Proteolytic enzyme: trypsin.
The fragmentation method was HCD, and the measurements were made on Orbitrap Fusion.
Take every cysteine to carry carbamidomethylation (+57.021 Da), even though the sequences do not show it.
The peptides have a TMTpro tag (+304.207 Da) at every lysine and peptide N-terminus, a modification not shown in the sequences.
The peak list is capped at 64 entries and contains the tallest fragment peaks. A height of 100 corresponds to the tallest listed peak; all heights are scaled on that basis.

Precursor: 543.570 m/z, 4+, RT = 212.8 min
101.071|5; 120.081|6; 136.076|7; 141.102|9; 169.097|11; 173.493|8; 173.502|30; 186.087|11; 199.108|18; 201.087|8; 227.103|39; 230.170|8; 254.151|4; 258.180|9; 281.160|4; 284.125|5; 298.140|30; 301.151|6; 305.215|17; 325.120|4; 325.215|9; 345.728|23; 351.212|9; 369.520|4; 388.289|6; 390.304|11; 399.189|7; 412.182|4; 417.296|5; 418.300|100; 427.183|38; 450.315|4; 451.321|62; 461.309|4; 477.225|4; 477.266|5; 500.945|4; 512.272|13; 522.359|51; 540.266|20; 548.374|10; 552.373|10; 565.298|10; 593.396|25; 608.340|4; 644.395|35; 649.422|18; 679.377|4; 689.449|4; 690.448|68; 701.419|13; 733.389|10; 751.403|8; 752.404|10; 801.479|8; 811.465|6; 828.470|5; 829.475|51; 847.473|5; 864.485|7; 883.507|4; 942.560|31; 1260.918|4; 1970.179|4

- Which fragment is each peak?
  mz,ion
451.321,y1
522.359,y2
593.396,y3
690.448,y4
345.728,y4^2+
418.300,b1
644.395,b3
701.419,b4
829.475,b5
942.560,b6
811.465,b5-18
390.304,a1
801.479,a5
141.102,int PA-28
169.097,int PA
186.087,int GQ
199.108,int PE-28
201.087,int EA
227.103,int PE
284.125,int PEG
298.140,int PEA
412.182,int PEGQ
427.183,int PEAE
540.266,int PEAEL
101.071,imm Q
305.215,whole tag

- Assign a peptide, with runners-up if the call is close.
  1) LPEGQLPEAELPAAK (0.99)

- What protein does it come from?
  AHNAK nucleoprotein 2 (Ahnak2, A0A7N9VR94), residues 1600 to 1614.

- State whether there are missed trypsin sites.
  None.

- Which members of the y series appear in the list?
  y1, y2, y3 and y4.

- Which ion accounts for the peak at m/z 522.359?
  The peak at m/z 522.359 is y2: the last 2 residues (AK), charge 1+.